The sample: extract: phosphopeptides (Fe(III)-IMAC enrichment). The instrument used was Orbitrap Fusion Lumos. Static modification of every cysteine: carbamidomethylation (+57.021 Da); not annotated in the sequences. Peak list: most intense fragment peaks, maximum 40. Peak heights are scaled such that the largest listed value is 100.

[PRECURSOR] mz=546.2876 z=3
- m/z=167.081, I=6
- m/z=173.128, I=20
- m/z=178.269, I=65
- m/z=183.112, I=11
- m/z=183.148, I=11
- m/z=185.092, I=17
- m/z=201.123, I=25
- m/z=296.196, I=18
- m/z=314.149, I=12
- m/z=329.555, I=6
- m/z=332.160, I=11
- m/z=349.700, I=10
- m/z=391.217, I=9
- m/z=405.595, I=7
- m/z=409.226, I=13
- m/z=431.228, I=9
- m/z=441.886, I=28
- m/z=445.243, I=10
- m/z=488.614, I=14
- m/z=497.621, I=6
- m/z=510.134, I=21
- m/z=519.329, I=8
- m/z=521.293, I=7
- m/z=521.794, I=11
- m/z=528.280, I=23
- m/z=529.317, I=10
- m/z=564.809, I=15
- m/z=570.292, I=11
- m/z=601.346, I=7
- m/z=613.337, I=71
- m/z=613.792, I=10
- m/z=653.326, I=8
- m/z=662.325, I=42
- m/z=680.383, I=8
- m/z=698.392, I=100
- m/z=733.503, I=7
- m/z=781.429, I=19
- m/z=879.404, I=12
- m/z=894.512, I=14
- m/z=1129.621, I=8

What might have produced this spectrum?
  ISLPSFIT(ph)PPRNSK - 99%

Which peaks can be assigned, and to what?
601.346 y5, 698.392 y6, 349.700 y6^2+, 879.404 y7, 613.792 y10^2+, 662.325 y11^2+, 441.886 y11^3+, 201.123 b2, 680.383 y6-H2O, 781.429 y7-H3PO4, 391.217 y7-H3PO4^2+, 894.512 y8-H3PO4, 521.293 y9-H3PO4^2+, 564.809 y10-H3PO4^2+, 613.337 y11-H3PO4^2+, 183.112 b2-H2O, 296.196 b3-H2O, 173.128 a2, 167.081 int. PS-H2O, 185.092 int. PS, 314.149 int. PSF-H2O, 332.160 int. PSF, 445.243 int. LPSF